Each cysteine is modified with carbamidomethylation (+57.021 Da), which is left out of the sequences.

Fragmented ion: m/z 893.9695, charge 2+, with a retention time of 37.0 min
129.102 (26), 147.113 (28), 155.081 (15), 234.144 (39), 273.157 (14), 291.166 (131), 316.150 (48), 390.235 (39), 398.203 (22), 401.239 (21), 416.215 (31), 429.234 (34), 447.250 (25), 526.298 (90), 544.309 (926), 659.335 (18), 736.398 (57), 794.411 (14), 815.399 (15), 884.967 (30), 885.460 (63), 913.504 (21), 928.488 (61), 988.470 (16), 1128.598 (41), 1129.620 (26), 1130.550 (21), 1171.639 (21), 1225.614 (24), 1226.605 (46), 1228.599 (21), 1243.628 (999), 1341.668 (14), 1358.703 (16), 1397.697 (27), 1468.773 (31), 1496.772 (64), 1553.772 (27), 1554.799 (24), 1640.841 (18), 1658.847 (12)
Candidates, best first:
  ISDIITRNTNDPGVGSK: 99%
Modifications: none; Molecular formula: C74H127N23O28; Calculated mass: 1785.9221 Da; Precursor error: +1.3 ppm; Bonds covered: 11 of 16; From protein: Transcriptional regulator Kaiso (ZBTB33, Q86T24); Location: 391-407; Observed mass: 1785.924 Da; Residues the ladder does not order: I1-D3, I5-R7, T9-N10
Peaks accounted for: 147.113 = y1 +K; 234.144 = y2 +S; 291.166 = y3 +G; 390.235 = y4 +V; 447.250 = y5 +G; 544.309 = y6 +P; 659.335 = y7 +D; 988.470 = y10 +NTN; 1358.703 = y13 +ITR; 736.398 = y14^2+ +I; 316.150 = b3 +ISD; 429.234 = b4 +I; 913.504 = b8; 1128.598 = b10 +TN; 1243.628 = b11 +D; 1397.697 = b13 +PG; 1496.772 = b14 +V; 129.102 = y1-18; 273.157 = y3-18; 526.298 = y6-18; 1228.599 = y12-17; 1341.668 = y13-17; 1225.614 = b11-18; 1226.605 = b11-17; 401.239 = a4; 1468.773 = a14; 884.967 = precursor-18^2+; 885.460 = precursor-17^2+; 155.081 = internal PG; 398.203 = internal PGVGS

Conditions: The biological material was derived from Homo sapiens. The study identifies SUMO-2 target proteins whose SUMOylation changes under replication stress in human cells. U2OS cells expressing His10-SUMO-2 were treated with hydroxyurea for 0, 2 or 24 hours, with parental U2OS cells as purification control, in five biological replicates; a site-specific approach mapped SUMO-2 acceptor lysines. Proteins were cut into peptides with trypsin. Precursor fragmentation: HCD.